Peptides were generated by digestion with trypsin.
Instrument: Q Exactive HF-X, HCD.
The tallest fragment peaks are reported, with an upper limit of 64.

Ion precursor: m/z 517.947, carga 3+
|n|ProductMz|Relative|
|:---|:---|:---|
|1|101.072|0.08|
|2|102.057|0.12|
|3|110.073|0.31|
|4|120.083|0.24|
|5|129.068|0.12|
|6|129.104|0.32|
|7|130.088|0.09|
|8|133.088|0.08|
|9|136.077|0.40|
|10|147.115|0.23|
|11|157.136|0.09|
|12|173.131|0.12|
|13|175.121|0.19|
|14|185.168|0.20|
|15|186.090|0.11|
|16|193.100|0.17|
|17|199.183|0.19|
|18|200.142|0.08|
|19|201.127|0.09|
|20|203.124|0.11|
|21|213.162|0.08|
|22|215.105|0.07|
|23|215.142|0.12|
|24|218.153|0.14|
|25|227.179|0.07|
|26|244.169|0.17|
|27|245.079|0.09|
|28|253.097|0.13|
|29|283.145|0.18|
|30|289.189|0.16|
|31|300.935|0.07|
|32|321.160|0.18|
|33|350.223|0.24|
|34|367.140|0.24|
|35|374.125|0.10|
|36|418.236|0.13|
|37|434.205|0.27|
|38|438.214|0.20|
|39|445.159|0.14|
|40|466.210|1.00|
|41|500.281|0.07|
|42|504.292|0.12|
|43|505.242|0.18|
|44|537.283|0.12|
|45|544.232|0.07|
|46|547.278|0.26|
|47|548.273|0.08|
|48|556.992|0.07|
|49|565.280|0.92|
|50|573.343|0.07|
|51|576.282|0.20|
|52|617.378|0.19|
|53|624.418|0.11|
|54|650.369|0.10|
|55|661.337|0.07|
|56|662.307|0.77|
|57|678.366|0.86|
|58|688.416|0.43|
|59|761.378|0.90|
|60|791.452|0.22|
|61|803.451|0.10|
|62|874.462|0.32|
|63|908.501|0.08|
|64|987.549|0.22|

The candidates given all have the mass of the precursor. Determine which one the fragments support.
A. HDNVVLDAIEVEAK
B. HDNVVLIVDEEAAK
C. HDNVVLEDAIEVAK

Option B: HDNVVLIVDEEAAK.

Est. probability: 99%
Labelled peaks:
102.057,immonium E
110.073,immonium H
129.104,y1-H2O+
130.088,y1-NH3+
147.115,y1+
185.168,VL-CO internal
199.183,LI-CO internal
200.142,y2-H2O+
201.127,y2-NH3+
213.162,VL internal
215.105,VD internal
218.153,y2+
227.179,LI internal
245.079,DE internal
253.097,b2+
283.145,b5++
289.189,y3+
367.140,b3+
374.125,DEE internal
418.236,y4+
438.214,a4+
445.159,DEEA internal
466.210,b4+
537.283,a5+
547.278,y5+
565.280,b5+
650.369,y12++
661.337,b6-NH3+
662.307,y6+
678.366,b6+
761.378,y7+
791.452,b7+
874.462,y8+
987.549,y9+
Looks chimeric with: AGGYAIM[Oxidation]LPK (2+, m/z 518.79): b2+ 129.068, b3+ 186.090, y2+ 244.169, y4+ 504.292, y5+ 617.378, y6+ 688.416, y8+ 908.501